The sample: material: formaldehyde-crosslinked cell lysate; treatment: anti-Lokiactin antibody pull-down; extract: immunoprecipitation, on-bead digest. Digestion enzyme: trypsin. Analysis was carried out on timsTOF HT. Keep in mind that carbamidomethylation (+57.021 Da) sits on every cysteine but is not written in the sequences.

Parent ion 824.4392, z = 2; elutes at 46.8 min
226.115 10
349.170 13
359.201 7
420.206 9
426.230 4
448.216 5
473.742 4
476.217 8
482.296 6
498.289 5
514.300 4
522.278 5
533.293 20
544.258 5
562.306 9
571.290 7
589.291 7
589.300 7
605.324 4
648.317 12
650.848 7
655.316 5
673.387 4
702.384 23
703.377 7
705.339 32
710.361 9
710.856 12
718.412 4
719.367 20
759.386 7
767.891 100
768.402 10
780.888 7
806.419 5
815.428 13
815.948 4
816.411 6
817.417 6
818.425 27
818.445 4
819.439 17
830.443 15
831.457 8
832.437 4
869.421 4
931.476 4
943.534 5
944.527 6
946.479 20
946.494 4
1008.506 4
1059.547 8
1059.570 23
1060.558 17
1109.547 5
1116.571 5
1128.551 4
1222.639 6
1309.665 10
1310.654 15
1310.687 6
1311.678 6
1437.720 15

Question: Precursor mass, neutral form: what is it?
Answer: The expression (m/z − 1.00728) × 2 evaluates to 1646.864 Da.

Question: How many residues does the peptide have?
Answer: 15 residues.

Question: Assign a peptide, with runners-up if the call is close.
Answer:
  IPQSYIQLGDIASDK	99%

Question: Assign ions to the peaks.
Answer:
349.170 → y3
420.206 → y4
426.230 → b4
473.742 → y9++
476.217 → internal PQSY
533.293 → y5
571.290 → b5-H2O
589.300 → b5
648.317 → y6
702.384 → b6
705.339 → y7
710.361 → y13-H2O++
710.856 → y13-NH3++
719.367 → y13++
759.386 → y14-NH3++
767.891 → y14++
815.428 → precursor-H2O++
818.425 → y8
830.443 → b7
943.534 → b8
946.479 → y9
1059.570 → y10
1222.639 → y11
1309.665 → y12
1437.720 → y13